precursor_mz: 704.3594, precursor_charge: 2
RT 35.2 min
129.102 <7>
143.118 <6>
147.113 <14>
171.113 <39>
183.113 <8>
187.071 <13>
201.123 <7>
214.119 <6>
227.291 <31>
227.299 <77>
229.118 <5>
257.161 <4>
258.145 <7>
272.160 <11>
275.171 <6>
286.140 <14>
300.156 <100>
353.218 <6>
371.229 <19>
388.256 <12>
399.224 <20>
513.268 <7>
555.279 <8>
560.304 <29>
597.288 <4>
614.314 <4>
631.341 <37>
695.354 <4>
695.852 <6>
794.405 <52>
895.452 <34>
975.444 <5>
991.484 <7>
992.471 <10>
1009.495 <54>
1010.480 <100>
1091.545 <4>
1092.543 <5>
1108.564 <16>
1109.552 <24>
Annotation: 147.113 = y1; 275.171 = y2; 388.256 = y3; 560.304 = y5; 631.341 = y6; 794.405 = y7; 895.452 = y8; 1009.495 = y9; 1108.564 = y10; 171.113 = b2; 300.156 = b3; 399.224 = b4; 513.268 = b5; 614.314 = b6; 129.102 = y1-H2O; 257.161 = y2-H2O; 258.145 = y2-NH3; 371.229 = y3-NH3; 991.484 = y9-H2O; 992.471 = y9-NH3; 1091.545 = y10-NH3; 597.288 = b6-NH3; 143.118 = a2; 272.160 = a3; 695.354 = p-H2O²⁺; 695.852 = p-NH3²⁺; 187.071 = int(GE); 201.123 = int(EV-CO); 214.119 = int(VN); 229.118 = int(EV); 286.140 = int(GEV); 1092.543 = y10-NH3 13C
First choice: LGEVNTYAGDLQK
Estimated confidence: 99%
Other possibilities: nothing close
Modifications: none
Theoretical neutral mass: 1406.7042 Da
Error: +0.1 ppm
Organism: Homo sapiens
Stretches of unproven order: L1-G2, G9-D10

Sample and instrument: Species sampled: Homo sapiens. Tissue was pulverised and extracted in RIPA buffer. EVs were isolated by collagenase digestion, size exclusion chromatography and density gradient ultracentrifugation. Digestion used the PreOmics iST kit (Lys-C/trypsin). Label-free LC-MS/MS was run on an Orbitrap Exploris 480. Proteolytic enzyme: trypsin. Peptides were fragmented with HCD and the spectra were recorded on Orbitrap Exploris 480.